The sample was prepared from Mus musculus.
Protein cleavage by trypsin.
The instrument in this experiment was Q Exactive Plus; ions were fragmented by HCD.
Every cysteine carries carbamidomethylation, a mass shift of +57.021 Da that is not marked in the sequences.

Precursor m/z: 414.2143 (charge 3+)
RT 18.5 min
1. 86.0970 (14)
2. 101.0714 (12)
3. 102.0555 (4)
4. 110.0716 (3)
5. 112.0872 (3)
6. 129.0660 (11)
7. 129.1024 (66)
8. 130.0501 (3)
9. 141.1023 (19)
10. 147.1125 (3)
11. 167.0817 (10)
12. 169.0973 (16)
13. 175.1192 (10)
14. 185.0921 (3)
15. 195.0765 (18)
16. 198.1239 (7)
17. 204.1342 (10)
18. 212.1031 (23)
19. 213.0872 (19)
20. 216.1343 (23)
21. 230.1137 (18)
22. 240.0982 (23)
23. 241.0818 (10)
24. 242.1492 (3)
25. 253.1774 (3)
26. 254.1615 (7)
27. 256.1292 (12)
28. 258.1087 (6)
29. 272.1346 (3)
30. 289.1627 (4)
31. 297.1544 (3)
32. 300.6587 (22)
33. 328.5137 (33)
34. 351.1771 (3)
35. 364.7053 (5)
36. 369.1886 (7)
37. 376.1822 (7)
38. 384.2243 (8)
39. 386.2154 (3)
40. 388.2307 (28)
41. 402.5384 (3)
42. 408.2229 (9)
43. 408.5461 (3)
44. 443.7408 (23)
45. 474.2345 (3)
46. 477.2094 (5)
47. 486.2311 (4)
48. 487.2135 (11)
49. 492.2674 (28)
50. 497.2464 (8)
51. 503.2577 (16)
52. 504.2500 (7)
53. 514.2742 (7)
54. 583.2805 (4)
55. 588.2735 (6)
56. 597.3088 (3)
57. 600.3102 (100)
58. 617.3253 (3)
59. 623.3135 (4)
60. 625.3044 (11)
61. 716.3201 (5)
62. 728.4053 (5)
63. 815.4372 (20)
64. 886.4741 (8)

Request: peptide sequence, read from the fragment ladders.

Charge 3+ and m/z 414.2143 put the neutral mass of the precursor at 1239.621 Da.

y series, read from the C-terminus, starting from water plus a proton (19.018):
y1 175.1192: +156.1014 = R
y2 289.1627: +114.0435 = N
y3 388.2307: +99.0680 = V
y4 503.2577: +115.0270 = D
y5 600.3102: +97.0525 = P
y6 728.4053: +128.0951 = K
y7 815.4372: +87.0319 = S
y8 886.4741: +71.0369 = A
From the last y ion to the whole peptide (MH+): 354.15 = residues left unassigned

What the steps support is [354.15]ASKPDVNR; they leave the rest open.

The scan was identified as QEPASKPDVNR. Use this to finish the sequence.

354.15: QEP, 354.154 by calculation
Calculated mass 1239.621 Da; observed 1239.621 Da.

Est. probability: 99%
Labelled peaks:
101.0714 → a1
102.0555 → Imm-E
112.0872 → Imm-R-NH3
141.1023 → int PA-CO
169.0973 → int PA
175.1192 → y1
185.0921 → int PD-CO
198.1239 → int SK-H2O
213.0872 → int PD
216.1343 → int SK
230.1137 → a2
240.0982 → b2-H2O
241.0818 → b2-NH3
256.1292 → int PAS
258.1087 → b2
272.1346 → y2-NH3
289.1627 → y2
300.6587 → y5++
328.5137 → y9+++
364.7053 → y6++
384.2243 → int PASK
388.2307 → y3
408.2229 → y7++
443.7408 → y8++
486.2311 → y4-NH3
492.2674 → y9++
503.2577 → y4
583.2805 → y5-NH3
600.3102 → y5
623.3135 → b6-H2O
728.4053 → y6
815.4372 → y7
886.4741 → y8
Further peaks fit a co-eluting peptide: RPDQQLQGDGK, charge 3, m/z 414.55; its peaks: y1 147.1125, y2 204.1342, b2 254.1615, b3 369.1886, y4 376.1822, b4 497.2464, y6 617.3253, b5 625.3044